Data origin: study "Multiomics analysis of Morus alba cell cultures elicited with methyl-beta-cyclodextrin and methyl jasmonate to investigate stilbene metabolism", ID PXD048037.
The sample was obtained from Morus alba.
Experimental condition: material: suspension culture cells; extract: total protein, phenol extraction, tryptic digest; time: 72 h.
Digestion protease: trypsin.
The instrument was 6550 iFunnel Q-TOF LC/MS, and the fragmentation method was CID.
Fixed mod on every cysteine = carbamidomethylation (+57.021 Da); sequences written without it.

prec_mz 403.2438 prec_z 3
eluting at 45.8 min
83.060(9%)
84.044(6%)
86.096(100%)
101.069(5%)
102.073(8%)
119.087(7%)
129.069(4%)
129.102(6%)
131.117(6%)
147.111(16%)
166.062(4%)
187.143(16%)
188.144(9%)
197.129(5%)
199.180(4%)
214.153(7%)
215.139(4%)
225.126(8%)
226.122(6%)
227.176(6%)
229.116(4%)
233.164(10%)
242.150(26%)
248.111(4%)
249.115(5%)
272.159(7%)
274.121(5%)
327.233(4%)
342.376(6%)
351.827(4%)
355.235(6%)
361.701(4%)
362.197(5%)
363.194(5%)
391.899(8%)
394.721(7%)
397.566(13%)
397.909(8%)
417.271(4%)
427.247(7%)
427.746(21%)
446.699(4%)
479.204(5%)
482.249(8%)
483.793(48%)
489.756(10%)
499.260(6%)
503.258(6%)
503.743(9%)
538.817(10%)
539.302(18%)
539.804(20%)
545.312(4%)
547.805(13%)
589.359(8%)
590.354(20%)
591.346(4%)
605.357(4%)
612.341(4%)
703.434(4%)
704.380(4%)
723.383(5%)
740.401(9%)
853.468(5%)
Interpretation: LQILQIHTNK (0.99)
Molecular formula: C54H94N16O15; Calculated monoisotopic mass: 1206.7085 Da; Precursor mass error: +0.9 ppm; Bonds covered: 7 of 9; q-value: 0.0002; Protein match: Vesicle-fusing ATPase (L484_014510, W9S6Y9); Location: 393-402; Observed mass: 1206.710 Da; Residues whose order the peaks leave open: L1-Q2, T8-N9
Assignments: Q-NH3 immonium at 84.04, L/I immonium at 86.10, Q immonium at 101.07, y1-H2O at 129.10, y1 at 147.11, internal IL-CO at 199.18, a2 at 214.15, b2-NH3 at 225.13, internal IL at 227.18, b2 at 242.15, a3 at 327.23, b3 at 355.24, y6-H2O++ at 361.70, y3 at 362.20, precursor-NH3+++ at 397.57, y7++ at 427.25, y8++ at 483.79, y4 at 499.26, y9-H2O++ at 538.82, y9-NH3++ at 539.30, y9-NH3++ isotope at 539.80, y5 at 612.34, y6-NH3 at 723.38, y6 at 740.40